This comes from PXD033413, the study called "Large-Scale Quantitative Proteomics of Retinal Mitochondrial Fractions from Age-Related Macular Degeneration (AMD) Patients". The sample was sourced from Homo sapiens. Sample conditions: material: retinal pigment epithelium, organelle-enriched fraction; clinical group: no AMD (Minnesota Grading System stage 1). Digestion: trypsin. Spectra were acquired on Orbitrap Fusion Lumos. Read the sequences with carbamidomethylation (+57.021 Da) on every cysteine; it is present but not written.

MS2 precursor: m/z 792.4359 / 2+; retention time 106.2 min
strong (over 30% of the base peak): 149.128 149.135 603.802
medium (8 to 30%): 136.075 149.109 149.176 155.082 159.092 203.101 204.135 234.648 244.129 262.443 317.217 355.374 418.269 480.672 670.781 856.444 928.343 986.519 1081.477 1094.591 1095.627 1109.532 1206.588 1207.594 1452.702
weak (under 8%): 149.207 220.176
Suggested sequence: KDFVSEAYLITLGK
Certainty: 0.45
Other candidates: KDFVSEAYLLTLGK, 0.45
The I/L forms fit the peaks equally well.
Peak assignments, taking the likeliest candidate:
- 204.135: y2
- 317.217: y3
- 418.269: y4
- 1094.591: y10
- 244.129: b2
- 136.075: Y immonium